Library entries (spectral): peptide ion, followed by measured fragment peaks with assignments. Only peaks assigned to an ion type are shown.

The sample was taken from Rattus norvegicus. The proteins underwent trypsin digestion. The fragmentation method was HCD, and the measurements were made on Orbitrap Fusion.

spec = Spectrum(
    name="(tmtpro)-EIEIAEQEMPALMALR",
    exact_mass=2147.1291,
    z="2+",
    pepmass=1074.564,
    productMz=[175.1190,282.1810,305.2143,406.2628,413.2216,434.2568,484.2597,547.3403,676.3831,771.4539,789.4664,860.5078,902.4932,989.5441,1031.5364,1159.5920,1246.6425,1288.6385,1359.6740,1377.6892,1472.7571,1714.8864],
    I=[0.291,0.158,0.640,0.144,0.124,1.000,0.125,0.284,0.711,0.370,0.323,0.152,0.256,0.172,0.114,0.303,0.201,0.199,0.333,0.208,0.231,0.179],
    ann=["y1","internal PAL","cleaved tag","a1","internal MPAL","b1","internal PALMA","b2","b3","y7","b4","b5","y8","b6","y9","y10","b8","y11","y12","b9","y13","y15"]
)
Confidence in the match: 0.90

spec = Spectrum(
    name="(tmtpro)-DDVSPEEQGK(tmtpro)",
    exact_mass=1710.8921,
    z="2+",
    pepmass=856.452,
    productMz=[227.1022,305.2141,356.1447,420.2410,451.3195,508.3409,535.2680,606.3415,619.3727,634.3364,636.3995,693.3737,703.3574,721.3682,765.4419,847.4474,919.4684,947.4633,991.5373,1076.5066,1078.5696,1177.6368,1204.5642,1292.6654],
    I=[0.063,0.233,0.065,0.412,0.309,0.551,1.000,0.096,0.101,0.467,0.297,0.137,0.166,0.654,0.223,0.091,0.085,0.195,0.747,0.226,0.319,0.139,0.129,0.123],
    ann=["internal PE","cleaved tag","internal PEE","b1","y1","y2","b2","a3","y3-NH3","b3","y3","a4","b4-H2O","b4","y4","precursor-H2O++","a6","b6","y6","b7","y7","y8","b8","y9"]
)
Confidence in the match: 0.99

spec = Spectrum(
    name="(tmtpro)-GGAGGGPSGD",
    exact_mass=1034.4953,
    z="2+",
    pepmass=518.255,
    productMz=[145.0609,155.0817,157.0973,167.0819,185.0923,191.0663,260.0878,305.2148,357.1409,362.2365,375.1514,419.2581,432.1730,462.3000,490.2951,547.3162,604.3385,633.3643,661.3598],
    I=[0.055,0.063,0.323,0.124,0.160,0.054,0.039,0.062,0.039,0.125,0.155,0.224,0.036,0.057,0.295,0.244,0.445,0.223,1.000],
    ann=["internal SG","internal GP","internal PS-CO","internal PS-H2O","internal PS","y2","y3-H2O","cleaved tag","y4-H2O","b1","y4","b2","y5","a3","b3","b4","b5","a6","b6"]
)
Confidence in the match: 0.99

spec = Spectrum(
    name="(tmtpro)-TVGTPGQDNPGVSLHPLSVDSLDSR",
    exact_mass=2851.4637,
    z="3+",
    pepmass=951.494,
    productMz=[155.0813,175.1188,262.1507,283.1400,305.2141,338.1816,341.1817,398.1666,406.2618,505.3301,512.2095,562.3514,577.2933,604.3058,613.3114,635.4037,645.3884,663.3987,692.3200,817.4725,839.9400,878.4201,882.9627,945.5307,991.5037,1060.5571,1088.5560,1174.5994,1225.6147,1338.6990,1425.7321],
    I=[0.106,0.111,0.807,0.068,0.073,0.060,0.058,0.154,0.141,0.170,0.160,0.148,0.387,0.093,0.074,0.094,0.114,0.763,0.063,0.062,0.071,0.146,0.055,0.072,0.059,0.160,1.000,0.289,0.201,0.060,0.139],
    ann=["internal PG","y1","y2","internal PGQ","cleaved tag","internal SLH","internal PGVS","internal PGQD","b1","b2","internal PGQDN","b3","y5","y11-H2O++","y11++","a4","b4-H2O","b4","y6","b6","y16++","y8","b15++","b7","y9","b8","y10","b9","y11","y12","y13"]
)
Confidence in the match: 0.99

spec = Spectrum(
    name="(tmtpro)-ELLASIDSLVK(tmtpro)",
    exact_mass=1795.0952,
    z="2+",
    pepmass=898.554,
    productMz=[305.2142,406.2618,434.2565,451.3195,519.3458,547.3406,550.3876,632.4291,660.4244,663.4718,731.4613,750.5035,800.4829,818.4931,865.5298,913.5664,978.6129,1046.6040,1065.6470,1115.6254,1133.6357,1136.6830,1228.7098,1246.7192,1249.7676,1345.7871],
    I=[0.253,0.139,0.913,1.000,0.104,0.648,0.413,0.091,0.668,0.162,0.473,0.436,0.148,0.281,0.226,0.151,0.101,0.355,0.158,0.107,0.218,0.146,0.121,0.125,0.072,0.142],
    ann=["cleaved tag","a1","b1","y1","a2","b2","y2","a3","b3","y3","b4","y4","b5-H2O","b5","y5","b6-H2O","y6","b7","y7","b8-H2O","b8","y8","b9-H2O","b9","y9","b10"]
)
Confidence in the match: 0.99

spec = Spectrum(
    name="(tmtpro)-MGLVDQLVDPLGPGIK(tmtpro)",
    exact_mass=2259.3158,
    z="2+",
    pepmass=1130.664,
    productMz=[305.2141,408.2592,436.2543,451.3194,493.2758,535.3229,564.4033,578.3646,606.3594,621.4247,677.4307,705.4274,718.4771,775.4981,820.4542,888.5824,920.5148,948.5119,985.6343,1033.6005,1061.5959,1100.6620,1160.6630,1199.7341,1275.6912],
    I=[0.389,0.145,0.492,1.000,0.307,0.088,0.182,0.215,0.655,0.069,0.061,0.453,0.879,0.810,0.746,0.097,0.084,0.596,0.958,0.064,0.360,0.117,0.255,0.067,0.459],
    ann=["cleaved tag","a1","b1","y1","b2","internal PLGPGI","y2","a3","b3","y3","a4","b4","y4","y5","b5","y6","a6","b6","y7","a7","b7","y8","b8","y9","b9"]
)
Confidence in the match: 0.99